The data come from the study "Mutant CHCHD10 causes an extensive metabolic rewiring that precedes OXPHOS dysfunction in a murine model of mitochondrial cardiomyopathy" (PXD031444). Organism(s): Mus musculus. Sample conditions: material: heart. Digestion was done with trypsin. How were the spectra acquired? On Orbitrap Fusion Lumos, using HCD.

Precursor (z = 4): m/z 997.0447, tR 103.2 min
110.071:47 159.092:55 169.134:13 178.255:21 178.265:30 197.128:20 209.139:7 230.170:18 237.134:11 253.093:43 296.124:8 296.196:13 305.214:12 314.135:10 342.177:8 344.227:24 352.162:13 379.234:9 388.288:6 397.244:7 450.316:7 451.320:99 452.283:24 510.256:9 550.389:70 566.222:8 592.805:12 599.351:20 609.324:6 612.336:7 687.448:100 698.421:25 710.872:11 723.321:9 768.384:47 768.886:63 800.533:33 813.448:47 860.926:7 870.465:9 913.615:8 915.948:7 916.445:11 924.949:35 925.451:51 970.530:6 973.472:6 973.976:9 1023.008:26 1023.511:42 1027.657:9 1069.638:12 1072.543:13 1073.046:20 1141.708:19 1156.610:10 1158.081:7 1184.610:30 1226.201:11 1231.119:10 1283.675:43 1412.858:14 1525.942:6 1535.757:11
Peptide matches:
1. [TMTpro]-FFVDGQWVHDPSEPVVTSQLGTINNLIHVK[TMTpro], very high, 99%
Modified residues: a TMTpro tag on the N-terminus and a TMTpro tag on K30 | Molecular formula: C171[13C]14H284N42[15N]4O51 | Calculated mass: 3984.1395 Da | Backbone bonds with an ion: 22 of 29 | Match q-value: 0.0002 | Protein: 5'-AMP-activated protein kinase subunit beta-2 (Prkab2, Q6PAM0) | Location: 126-155 | Precursor neutral mass: 3984.150 Da | Residues the ladder does not order: Q6-W7, P11-E13, T17-Q19, G21-I23
What each peak is: 451.320 y1, 550.389 y2, 687.448 y3, 344.227 y3++, 800.533 y4, 913.615 y5, 1027.657 y6, 1141.708 y7, 1412.858 y10, 1525.942 y11, 452.283 b1, 599.351 b2, 698.421 b3, 813.448 b4, 870.465 b5, 1184.610 b7, 1283.675 b8, 710.872 b9++, 1535.757 b10, 768.384 b10++, 924.949 b13++, 973.472 b14++, 1023.008 b15++, 1072.543 b16++, 915.948 b13-H2O++, 1156.610 a7, 169.134 internal-PV-CO, 197.128 internal-PV, 209.139 internal-VH-CO, 237.134 internal-VH, 253.093 internal-HD, 296.124 internal-PSE-H2O, 296.196 internal-PVV, 314.135 internal-PSE, 342.177 internal-INN, 352.162 internal-VHD, 397.244 internal-PVVT, 510.256 internal-PSEPV, 609.324 internal-PSEPVV, 612.336 internal-PVVTSQ, 110.071 imm H, 159.092 imm W, 305.214 tag ion, 768.886 b10++ 13C, 916.445 b13-H2O++ 13C, 925.451 b13++ 13C, 973.976 b14++ 13C, 1023.511 b15++ 13C, 1073.046 b16++ 13C